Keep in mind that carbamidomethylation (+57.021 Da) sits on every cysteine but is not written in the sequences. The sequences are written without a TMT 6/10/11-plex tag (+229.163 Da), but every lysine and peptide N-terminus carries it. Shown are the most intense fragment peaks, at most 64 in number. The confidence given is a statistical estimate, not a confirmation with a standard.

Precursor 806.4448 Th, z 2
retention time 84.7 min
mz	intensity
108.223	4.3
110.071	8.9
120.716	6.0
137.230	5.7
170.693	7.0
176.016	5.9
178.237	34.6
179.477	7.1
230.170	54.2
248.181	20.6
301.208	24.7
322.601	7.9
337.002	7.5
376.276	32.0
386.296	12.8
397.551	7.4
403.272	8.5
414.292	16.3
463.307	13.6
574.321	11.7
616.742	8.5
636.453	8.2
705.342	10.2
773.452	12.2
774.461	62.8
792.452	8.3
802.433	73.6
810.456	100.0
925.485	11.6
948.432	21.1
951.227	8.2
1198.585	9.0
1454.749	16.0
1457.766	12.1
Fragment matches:
- 230.170: tag ion
- 301.208: b1
- 376.276: y1
- 386.296: a2
- 414.292: b2
- 463.307: y2
- 574.321: b3
- 792.452: y5-H2O
- 802.433: b5
- 810.456: y5
- 925.485: y6
Suggested sequence: AICIDPSYSK (very high, 99%)
PTMs: only the fixed ones
Formula: C66[13C]8H120N14[15N]2O21S
Calculated monoisotopic mass: 1610.8744 Da
Error: +0.4 ppm
Bonds covered: 7 of 9
Source protein: Small glutamine-rich tetratricopeptide repeat-containing protein alpha (SGTA, M3WN94)
Protein positions: 172-181
Organism: Felis catus
Residues the ladder does not order: P6-Y8

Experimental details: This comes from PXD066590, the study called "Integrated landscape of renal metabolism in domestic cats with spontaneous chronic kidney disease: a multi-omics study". The analysed material came from Felis catus. Recorded for this sample: material: kidney medulla. Proteins were digested with trypsin. Data acquired on Orbitrap Fusion Lumos.